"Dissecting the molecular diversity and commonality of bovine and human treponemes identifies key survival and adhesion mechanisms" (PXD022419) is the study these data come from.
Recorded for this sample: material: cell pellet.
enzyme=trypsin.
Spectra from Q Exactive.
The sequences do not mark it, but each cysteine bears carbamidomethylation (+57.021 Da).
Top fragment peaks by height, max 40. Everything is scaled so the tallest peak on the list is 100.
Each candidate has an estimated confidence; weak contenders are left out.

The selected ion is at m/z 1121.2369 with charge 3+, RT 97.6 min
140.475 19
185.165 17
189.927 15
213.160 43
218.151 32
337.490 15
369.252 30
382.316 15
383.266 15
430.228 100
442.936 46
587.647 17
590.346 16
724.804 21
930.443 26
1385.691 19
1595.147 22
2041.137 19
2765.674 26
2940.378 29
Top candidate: VLVGISGSENLSLMEVDEIM(ox)SIVTANVDPDAK
Chance of being right: 40%
Runners-up: VLVGISGSENLSLM(ox)EVDEIMSIVTANVDPDAK - 20%
Neutral mass: 3360.689 Da
Matched peaks (top candidate): {"218.151": "y_2", "430.228": "y_4", "930.443": "y_9", "213.160": "b_2", "369.252": "b_4", "185.165": "a_2", "383.266": "int. LVGI"}